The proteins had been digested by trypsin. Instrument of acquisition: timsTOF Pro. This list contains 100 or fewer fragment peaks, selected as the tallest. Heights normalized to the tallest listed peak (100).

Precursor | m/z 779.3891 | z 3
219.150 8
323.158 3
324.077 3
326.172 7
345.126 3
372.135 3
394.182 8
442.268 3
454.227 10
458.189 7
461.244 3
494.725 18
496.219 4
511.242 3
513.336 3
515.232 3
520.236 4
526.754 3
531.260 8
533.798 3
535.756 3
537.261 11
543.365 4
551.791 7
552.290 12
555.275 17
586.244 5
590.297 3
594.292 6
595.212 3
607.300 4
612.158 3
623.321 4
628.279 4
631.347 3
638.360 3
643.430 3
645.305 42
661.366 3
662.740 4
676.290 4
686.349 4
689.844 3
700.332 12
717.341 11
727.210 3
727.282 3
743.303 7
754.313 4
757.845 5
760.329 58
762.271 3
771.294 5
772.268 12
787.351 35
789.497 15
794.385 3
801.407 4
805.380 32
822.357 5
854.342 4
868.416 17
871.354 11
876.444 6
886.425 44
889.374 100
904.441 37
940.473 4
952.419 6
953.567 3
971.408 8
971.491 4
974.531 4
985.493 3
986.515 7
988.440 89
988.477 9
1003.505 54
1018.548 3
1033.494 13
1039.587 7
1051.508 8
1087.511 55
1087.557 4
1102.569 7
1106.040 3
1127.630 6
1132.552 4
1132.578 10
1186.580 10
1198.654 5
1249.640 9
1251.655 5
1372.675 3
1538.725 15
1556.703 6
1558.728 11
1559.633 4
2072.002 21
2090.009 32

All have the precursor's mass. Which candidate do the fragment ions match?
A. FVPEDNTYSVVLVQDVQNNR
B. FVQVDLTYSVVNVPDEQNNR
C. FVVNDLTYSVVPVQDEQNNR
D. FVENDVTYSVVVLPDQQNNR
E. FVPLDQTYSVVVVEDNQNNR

FVPLDQTYSVVVVEDNQNNR, option E. Ion matches (b and y): 2 for A, 3 for B, 2 for C, 3 for D and 14 for E.

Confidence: 99%
Ion assignments: 531.260 y4, 645.305 y5, 323.158 y5^2, 760.329 y6, 889.374 y7, 988.440 y8, 494.725 y8^2, 1087.511 y9, 1186.580 y10, 1372.675 y12, 2090.009 y18, 801.407 b7, 1051.508 b9, 1249.640 b11, 628.279 y5-NH3, 743.303 y6-NH3, 871.354 y7-H2O, 971.408 y8-NH3, 988.477 y17-NH3^2, 2072.002 y18-H2O, 1033.494 b9-H2O, 219.150 a2, 326.172 PLD internal, 454.227 PLDQ internal, 458.189 VEDN internal, 555.275 PLDQT internal